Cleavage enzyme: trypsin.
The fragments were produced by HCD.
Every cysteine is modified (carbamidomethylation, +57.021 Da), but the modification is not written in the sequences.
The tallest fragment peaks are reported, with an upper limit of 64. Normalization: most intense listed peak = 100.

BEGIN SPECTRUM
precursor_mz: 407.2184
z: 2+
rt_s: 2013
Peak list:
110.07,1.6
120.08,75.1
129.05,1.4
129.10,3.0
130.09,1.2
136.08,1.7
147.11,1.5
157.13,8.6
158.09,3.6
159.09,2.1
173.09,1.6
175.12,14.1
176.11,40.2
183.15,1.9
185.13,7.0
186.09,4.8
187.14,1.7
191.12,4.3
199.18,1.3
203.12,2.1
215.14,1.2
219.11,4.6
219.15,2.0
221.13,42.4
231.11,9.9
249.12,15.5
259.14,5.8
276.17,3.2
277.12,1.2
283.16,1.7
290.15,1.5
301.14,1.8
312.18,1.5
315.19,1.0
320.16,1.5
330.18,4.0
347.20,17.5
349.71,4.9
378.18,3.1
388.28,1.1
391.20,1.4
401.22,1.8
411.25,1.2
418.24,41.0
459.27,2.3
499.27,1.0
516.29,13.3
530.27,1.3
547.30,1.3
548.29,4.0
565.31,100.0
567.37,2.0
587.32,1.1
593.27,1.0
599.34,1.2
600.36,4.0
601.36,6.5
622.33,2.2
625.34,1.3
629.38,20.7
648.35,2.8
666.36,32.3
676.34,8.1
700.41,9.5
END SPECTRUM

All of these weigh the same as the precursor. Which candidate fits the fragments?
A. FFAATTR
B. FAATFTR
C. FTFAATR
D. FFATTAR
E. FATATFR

C: FTFAATR. b and y ions that find a matching peak: 3 for A, 6 for B, 8 for C, 3 for D and 5 for E.

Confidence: confident
Explained peaks: y5 (565.31); immonium F (120.08); a2 (221.13); y4 (418.24); y6 (666.36); y3 (347.20); b2 (249.12); y1 (175.12); b2-18 (231.11); y2-17 (259.14); int. FA (219.11); int. FA-28 (191.12); y5-17 (548.29); y3-17 (330.18); y1-17 (158.09); y2 (276.17); b3-18 (378.18); y6-18 (648.35); y4-17 (401.22); y5^2+ (283.16); int. AT (173.09); int. FAA (290.15); int. TFA (320.16); int. TFAA (391.20); y5-18 (547.30)